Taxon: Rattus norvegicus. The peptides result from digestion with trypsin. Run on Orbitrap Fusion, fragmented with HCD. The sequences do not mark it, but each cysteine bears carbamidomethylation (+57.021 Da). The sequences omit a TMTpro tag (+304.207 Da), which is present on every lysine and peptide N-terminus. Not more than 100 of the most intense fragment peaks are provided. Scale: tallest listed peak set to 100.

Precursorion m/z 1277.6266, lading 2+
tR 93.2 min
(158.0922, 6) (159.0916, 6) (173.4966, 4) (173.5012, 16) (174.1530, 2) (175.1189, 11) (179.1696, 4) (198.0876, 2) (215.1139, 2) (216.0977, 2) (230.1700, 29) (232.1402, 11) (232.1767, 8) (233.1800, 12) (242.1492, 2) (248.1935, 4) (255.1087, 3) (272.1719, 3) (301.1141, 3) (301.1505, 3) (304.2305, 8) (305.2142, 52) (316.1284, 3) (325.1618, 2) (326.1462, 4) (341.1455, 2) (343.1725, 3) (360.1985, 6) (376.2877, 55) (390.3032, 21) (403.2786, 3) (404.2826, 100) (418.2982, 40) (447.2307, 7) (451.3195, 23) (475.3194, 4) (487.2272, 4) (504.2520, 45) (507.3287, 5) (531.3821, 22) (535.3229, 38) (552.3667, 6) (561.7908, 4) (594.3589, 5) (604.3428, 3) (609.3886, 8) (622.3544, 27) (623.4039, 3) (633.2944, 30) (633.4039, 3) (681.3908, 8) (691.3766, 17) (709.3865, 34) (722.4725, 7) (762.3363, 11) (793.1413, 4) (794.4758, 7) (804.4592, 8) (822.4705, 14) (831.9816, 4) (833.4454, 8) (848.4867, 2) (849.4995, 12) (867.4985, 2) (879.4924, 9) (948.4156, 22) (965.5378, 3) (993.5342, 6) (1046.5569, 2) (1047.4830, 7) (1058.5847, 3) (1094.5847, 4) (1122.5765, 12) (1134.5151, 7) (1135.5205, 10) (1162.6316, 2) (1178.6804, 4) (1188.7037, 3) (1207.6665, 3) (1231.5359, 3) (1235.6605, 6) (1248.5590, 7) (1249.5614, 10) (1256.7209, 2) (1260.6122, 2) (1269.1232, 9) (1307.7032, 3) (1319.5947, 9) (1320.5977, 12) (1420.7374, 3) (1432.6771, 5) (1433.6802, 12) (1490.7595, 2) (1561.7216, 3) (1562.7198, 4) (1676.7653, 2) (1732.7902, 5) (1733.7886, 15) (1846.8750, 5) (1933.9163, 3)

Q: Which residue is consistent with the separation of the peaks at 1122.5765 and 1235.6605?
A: Observed 113.0840, residue mass 113.0841, matched to leucine or isoleucine (L/I).

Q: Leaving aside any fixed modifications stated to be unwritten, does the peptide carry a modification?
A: None to report.

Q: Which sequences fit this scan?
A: VMSSIGNELANSVWEEGSQGR
ID confidence: very high

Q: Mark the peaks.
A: y_1 175.1189, y_2 232.1402, y_3 360.1985, y_4 447.2307, y_5 504.2520, y_6 633.2944, y_7 762.3363, y_8 948.4156, y_9 1047.4830, y_10 1134.5151, y_11 1248.5590, y_12 1319.5947, y_13 1432.6771, y_14 1561.7216, y_16 1732.7902, b_1 404.2826, b_2 535.3229, b_3 622.3544, b_4 709.3865, b_5 822.4705, b_6 879.4924, b_7 993.5342, b_8 1122.5765, b_9 1235.6605, b_11 1420.7374, y_1-NH3 158.0922, y_2-NH3 215.1139, y_3-NH3 343.1725, y_5-NH3 487.2272, y_11-NH3 1231.5359, b_3-H2O 604.3428, b_4-H2O 691.3766, b_5-H2O 804.4592, a_1 376.2877, a_2 507.3287, a_3 594.3589, a_4 681.3908, a_5 794.4758, a_7 965.5378, a_8 1094.5847, a_9 1207.6665, parent-NH3++ 1269.1232, internal-SQ-H2O 198.0876, internal-SQ 216.0977, internal-GNE 301.1141, internal-NSV 301.1505, internal-WE 316.1284, Imm-W 159.0916, tag ion 305.2142, y_10 M+1 1135.5205, y_11 M+1 1249.5614, y_12 M+1 1320.5977, y_14 M+1 1562.7198

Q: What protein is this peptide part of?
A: ArfGAP with GTPase domain, ankyrin repeat and PH domain 1 (Agap1, A0A8I6AWZ3), residues 1169 to 1189 (other genes whose proteins hold it: 1).

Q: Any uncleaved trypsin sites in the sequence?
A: No missed sites.

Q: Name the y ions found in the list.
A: y1, y2, y3, y4, y5, y6, y7, y8, y9, y10, y11, y12, y13, y14 and y16.

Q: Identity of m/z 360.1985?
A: At m/z 360.1985: y_3, corresponding to the last 3 residues (QGR), charge 1+.